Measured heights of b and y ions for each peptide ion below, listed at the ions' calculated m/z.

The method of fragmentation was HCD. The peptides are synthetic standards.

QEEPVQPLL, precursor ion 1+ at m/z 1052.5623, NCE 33
245.19 480 y2
258.11 529 b2
342.24 809 y3
387.15 999 b3
470.30 190 y4
484.20 130 b4
583.27 350 b5
666.42 380 y6
711.33 360 b6

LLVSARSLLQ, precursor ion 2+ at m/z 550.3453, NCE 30
147.08 200 y1
227.18 759 b2
260.16 70 y2
326.24 60 b3
364.23 20 b7^2+
413.28 10 b4
420.77 20 b8^2+
616.38 30 y5
640.41 30 b6
687.41 90 y6
727.45 150 b7
774.45 569 y7
840.53 250 b8
873.52 999 y8
953.61 330 b9
986.60 90 y9

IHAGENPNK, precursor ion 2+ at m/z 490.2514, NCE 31
147.11 150 y1
251.15 599 b2
261.16 30 y2
322.19 150 b3
358.21 260 y3
433.71 999 y8^2+
472.25 80 y4
508.25 60 b5
601.29 20 y5
622.29 170 b6
658.32 210 y6
729.35 869 y7
866.41 40 y8

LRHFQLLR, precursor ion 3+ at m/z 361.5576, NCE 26
175.12 380 y1
201.15 10 y3^2+
204.13 180 b3^2+
270.19 370 b2
277.66 70 b4^2+
288.20 360 y2
338.71 70 y5^2+
341.69 300 b5^2+
398.23 50 b6^2+
401.29 999 y3
407.25 989 b3
485.29 200 y7^2+
529.35 649 y4
554.32 270 b4
676.41 180 y5
682.38 100 b5
795.46 20 b6